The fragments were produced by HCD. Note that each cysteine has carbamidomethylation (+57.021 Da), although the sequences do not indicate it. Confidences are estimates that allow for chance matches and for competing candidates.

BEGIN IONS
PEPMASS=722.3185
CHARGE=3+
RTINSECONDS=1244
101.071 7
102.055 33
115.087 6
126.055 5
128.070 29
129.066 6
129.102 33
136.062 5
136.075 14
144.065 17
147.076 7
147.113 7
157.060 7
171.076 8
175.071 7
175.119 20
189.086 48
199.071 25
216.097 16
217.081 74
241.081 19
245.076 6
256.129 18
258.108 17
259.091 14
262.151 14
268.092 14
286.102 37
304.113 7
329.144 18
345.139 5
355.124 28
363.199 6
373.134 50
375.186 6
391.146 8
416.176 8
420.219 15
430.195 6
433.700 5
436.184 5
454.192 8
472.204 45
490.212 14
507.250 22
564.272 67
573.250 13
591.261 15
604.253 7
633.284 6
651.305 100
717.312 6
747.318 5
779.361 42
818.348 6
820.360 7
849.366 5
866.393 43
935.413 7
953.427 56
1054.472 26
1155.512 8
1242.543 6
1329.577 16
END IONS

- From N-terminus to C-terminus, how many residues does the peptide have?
  23 amino acid residues.

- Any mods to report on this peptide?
  No, there is none to report.

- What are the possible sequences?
  1. DTSSVTSSASSTTSSQSGSGTSR (0.99)

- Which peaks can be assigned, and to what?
  101.071 is Q immonium | 147.076 is internal SS-CO | 157.060 is internal SS-H2O | 175.071 is internal SS | 175.119 is y1 | 189.086 is a2 | 199.071 is b2-H2O | 216.097 is internal SQ | 217.081 is b2 | 262.151 is y2 | 286.102 is b3-H2O | 304.113 is b3 | 363.199 is y3 | 373.134 is b4-H2O | 375.186 is internal TSSV | 391.146 is b4 | 420.219 is y4 | 433.700 is y9++ | 472.204 is b5-H2O | 490.212 is b5 | 507.250 is y5 | 564.272 is y6 | 573.250 is b6-H2O | 591.261 is b6 | 651.305 is y7 | 747.318 is b8-H2O | 779.361 is y8 | 818.348 is b9-H2O | 849.366 is y9-NH3 | 866.393 is y9 | 935.413 is y10-H2O | 953.427 is y10 | 1054.472 is y11 | 1155.512 is y12 | 1242.543 is y13 | 1329.577 is y14

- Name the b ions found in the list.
  b2, b3, b4, b5 and b6.

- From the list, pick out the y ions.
  y1, y2, y3, y4, y5, y6, y7, y8, y9, y10, y11, y12, y13 and y14.